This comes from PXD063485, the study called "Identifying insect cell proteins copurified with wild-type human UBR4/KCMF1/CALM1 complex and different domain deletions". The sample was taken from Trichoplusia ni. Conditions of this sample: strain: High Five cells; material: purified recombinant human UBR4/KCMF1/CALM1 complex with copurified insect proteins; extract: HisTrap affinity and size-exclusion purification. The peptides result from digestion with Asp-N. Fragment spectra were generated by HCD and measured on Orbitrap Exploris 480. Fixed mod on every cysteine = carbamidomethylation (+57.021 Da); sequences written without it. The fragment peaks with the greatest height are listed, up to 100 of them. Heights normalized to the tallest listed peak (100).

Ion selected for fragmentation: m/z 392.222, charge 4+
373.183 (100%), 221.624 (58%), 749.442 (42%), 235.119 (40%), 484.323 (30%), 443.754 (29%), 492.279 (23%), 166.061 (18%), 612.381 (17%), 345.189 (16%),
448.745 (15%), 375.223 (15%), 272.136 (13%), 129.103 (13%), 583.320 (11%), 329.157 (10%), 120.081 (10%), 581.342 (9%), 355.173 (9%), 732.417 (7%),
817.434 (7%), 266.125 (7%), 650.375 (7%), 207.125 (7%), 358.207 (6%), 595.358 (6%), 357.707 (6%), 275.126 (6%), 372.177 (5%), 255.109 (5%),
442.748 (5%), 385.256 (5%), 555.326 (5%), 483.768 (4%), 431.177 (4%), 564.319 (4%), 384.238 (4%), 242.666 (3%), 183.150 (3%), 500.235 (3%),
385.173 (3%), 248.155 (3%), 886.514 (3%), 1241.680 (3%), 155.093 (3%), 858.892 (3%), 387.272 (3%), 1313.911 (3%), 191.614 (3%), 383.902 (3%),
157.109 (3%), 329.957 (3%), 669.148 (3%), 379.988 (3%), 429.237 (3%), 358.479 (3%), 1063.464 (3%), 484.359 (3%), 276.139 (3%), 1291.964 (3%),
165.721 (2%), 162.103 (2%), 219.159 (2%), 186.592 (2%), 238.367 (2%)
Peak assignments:
int. PH-28 207.13
int. PH 235.12
y4^2 242.67
b2-17 255.11
int. HQ 266.13
b2 272.14
int. HH 275.13
a3 345.19
b3-18 355.17
int. PHH 372.18
b3 373.18
y6^2 375.22
y3 387.27
y7^2 443.75
y8-17^2 483.77
y4 484.32
y8^2 492.28
int. PHHQ 500.24
a5 555.33
b5 583.32
y5-17 595.36
y5 612.38
y6-17 732.42
y6 749.44
b7 817.43
Peptide: DRTPLPHHQPLRV (99%)
Modifications: none | Molecular formula: C69H112N24O18 | Calculated mass: 1564.8586 Da | Bonds covered: 8 of 12 | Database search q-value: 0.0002 | Protein match: Uncharacterized protein LOC113495989 isoform X1 (LOC113495989, A0A7E5VRB3) | Taxon: Trichoplusia ni | Precursor neutral mass: 1564.859 Da | Order not shown by the fragments: D1-R2, P4-L5, L11-V13